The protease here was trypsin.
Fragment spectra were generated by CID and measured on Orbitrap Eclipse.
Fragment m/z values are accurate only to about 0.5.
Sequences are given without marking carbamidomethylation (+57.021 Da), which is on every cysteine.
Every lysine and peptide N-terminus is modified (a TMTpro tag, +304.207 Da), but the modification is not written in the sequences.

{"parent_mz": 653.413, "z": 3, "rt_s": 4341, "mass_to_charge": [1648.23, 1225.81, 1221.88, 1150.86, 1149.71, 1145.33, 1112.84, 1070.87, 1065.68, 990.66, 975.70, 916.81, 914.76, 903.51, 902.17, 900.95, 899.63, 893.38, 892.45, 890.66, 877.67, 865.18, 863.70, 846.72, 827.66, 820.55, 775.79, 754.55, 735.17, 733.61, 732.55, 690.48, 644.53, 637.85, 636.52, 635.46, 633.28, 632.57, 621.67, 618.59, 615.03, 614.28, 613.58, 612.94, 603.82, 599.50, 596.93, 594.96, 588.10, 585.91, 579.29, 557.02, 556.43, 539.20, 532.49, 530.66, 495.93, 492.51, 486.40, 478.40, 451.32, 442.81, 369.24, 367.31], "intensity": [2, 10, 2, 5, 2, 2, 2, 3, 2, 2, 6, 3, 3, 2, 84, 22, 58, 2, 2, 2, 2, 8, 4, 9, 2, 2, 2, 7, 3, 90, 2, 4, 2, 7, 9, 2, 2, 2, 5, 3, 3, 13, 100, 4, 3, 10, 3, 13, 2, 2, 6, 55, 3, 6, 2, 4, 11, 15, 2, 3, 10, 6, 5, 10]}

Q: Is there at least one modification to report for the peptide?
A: No modification to report.

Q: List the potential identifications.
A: KFVEIPGQK 99%

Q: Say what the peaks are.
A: 367.31 [y4(2+)]; 451.32 [y1]; 492.51 [b3(2+)]; 557.02 [b4(2+)]; 579.29 [y2]; 613.58 [b5(2+)]; 618.59 [y3-18]; 636.52 [y3]; 690.48 [b7(2+)]; 733.61 [y4]; 754.55 [b8(2+)]; 846.72 [y5]; 975.70 [y6]; 1112.84 [b4]; 1221.88 [y8]; 1225.81 [b5]

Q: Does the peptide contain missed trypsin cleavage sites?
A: n = 1; after K1.

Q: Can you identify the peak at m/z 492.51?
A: The identity of the m/z 492.51 peak is b3(2+): the first 3 residues (KFV), charge 2+.